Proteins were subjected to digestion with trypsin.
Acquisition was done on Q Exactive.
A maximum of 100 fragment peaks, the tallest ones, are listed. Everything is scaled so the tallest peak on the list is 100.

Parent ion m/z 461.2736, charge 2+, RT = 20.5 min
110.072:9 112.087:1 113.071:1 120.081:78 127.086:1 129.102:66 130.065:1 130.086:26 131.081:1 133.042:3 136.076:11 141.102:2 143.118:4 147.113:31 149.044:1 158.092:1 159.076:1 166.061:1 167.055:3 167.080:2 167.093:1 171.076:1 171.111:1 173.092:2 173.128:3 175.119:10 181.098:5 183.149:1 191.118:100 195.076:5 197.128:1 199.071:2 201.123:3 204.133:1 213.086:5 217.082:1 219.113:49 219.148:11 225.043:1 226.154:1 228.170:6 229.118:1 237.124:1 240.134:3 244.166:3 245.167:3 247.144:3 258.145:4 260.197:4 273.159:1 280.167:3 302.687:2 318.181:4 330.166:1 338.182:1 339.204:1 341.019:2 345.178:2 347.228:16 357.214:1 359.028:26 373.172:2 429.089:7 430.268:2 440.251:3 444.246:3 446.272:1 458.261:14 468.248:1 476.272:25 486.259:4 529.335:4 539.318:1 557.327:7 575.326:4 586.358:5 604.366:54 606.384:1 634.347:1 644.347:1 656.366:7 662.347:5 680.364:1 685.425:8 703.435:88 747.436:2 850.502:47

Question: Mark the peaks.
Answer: [(120.081, "F immonium"), (129.102, "y1-H2O"), (130.086, "y1-NH3"), (147.113, "y1"), (173.128, "int. SL-CO"), (191.118, "a2"), (199.071, "int. ES-H2O"), (201.123, "int. SL"), (217.082, "int. ES"), (219.113, "b2"), (219.148, "int. FV-CO"), (228.170, "int. VK"), (240.134, "int. KE-H2O"), (247.144, "int. FV"), (258.145, "int. KE"), (260.197, "y2"), (302.687, "y5++"), (318.181, "b3"), (330.166, "int. ESL"), (339.204, "int. VKE-H2O"), (345.178, "int. KES"), (347.228, "y3"), (357.214, "int. VKE"), (444.246, "int. VKES"), (446.272, "b4"), (458.261, "y4-H2O"), (476.272, "y4"), (586.358, "y5-H2O"), (604.366, "y5"), (662.347, "b6"), (685.425, "y6-H2O"), (703.435, "y6"), (850.502, "y7")]

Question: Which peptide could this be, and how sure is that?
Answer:
1. AFVKESLK, probability 99%